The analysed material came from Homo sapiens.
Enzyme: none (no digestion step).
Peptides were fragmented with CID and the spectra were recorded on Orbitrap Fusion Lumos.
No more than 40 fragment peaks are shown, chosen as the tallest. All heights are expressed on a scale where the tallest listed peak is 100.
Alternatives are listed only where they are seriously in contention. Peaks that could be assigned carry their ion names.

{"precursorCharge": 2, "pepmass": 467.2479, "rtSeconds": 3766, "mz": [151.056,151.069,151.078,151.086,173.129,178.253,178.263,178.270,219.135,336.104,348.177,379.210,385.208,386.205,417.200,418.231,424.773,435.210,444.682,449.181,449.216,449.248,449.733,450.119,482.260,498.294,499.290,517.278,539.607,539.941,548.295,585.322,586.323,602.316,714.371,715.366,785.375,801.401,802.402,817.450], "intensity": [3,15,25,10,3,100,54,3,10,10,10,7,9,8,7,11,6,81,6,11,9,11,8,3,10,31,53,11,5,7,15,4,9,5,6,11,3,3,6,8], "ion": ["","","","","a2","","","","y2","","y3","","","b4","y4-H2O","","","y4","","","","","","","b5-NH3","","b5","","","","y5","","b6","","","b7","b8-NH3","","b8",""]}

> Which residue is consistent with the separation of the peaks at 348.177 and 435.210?
Gap 87.033: serine (S), residue mass 87.032.

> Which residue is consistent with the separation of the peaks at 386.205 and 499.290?
For a gap of 113.085, the match is leucine or isoleucine (L/I), with residue mass 113.084.

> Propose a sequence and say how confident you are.
SLANLSESL
Conf.: highly likely, 90%
Also possible: QKEISESL - less likely, 10%
The evidence is split between these peptides.

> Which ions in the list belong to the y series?
y2, y3, y4 and y5.

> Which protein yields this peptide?
Nuclear receptor subfamily 2 group C member 2 (NR2C2, P49116), residues 283 to 291.

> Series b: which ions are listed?
b4, b5, b6, b7 and b8.

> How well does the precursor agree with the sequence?
Calculated m/z: 467.2480; error: -0.2 ppm.